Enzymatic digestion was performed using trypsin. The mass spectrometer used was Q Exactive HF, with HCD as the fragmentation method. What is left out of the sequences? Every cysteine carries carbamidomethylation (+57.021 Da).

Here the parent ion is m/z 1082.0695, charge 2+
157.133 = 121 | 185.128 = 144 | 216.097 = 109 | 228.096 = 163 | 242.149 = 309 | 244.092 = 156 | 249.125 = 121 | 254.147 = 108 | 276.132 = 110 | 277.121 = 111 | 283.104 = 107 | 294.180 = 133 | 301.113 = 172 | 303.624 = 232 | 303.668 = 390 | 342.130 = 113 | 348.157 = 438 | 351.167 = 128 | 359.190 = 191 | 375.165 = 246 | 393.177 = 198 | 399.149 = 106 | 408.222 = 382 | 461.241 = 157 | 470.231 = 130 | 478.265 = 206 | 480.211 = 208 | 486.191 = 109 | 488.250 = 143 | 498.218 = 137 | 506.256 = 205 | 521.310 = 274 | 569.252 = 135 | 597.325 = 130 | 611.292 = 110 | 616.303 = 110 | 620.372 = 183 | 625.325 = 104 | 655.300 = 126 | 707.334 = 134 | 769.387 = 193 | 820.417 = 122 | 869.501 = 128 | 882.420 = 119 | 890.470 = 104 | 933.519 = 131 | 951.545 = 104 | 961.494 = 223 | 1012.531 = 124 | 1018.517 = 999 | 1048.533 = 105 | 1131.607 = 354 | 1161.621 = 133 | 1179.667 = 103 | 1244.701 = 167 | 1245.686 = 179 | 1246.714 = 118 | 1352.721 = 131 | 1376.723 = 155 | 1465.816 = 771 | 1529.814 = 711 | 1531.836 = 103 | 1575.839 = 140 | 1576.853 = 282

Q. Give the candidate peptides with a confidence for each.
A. FSSALQPGTLLDLLQVEGM(ox)K [0.99]

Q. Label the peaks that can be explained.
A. 351.167 y3, 480.211 y4, 707.334 y6, 820.417 y7, 933.519 y8, 1048.533 y9, 1161.621 y10, 1529.814 y14, 393.177 b4, 506.256 b5, 277.121 y2-NH3, 869.501 y8-CH4SO, 1465.816 y14-CH4SO, 375.165 b4-H2O, 488.250 b5-H2O, 616.303 b6-H2O, 478.265 a5, 359.190 internal-SSAL, 597.325 internal-PGTLLD

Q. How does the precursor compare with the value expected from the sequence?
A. With a calculated m/z of 1082.0719, the error comes to -2.2 ppm.

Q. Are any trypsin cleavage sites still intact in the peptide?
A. Missed sites: 0.